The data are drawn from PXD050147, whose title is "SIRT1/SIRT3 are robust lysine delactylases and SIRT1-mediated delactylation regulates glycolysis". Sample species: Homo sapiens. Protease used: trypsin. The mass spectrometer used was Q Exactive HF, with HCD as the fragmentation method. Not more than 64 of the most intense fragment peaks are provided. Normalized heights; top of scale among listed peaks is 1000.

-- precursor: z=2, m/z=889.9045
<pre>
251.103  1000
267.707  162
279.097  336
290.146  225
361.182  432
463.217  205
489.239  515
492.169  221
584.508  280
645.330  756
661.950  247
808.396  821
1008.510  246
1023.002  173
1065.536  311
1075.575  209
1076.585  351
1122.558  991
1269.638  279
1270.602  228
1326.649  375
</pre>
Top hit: DYSSGFGGK(lac)YGVQADR
How sure: moderate
Neutral mass: 1777.794 Da
Labelled peaks:
ion	m/z
y2	290.146
y3	361.182
y4	489.239
y6	645.330
y7	808.396
y8	1008.510
y9	1065.536
y10	1122.558
y11	1269.638
y12	1326.649
b2	279.097
b5-H2O	492.169
a2	251.103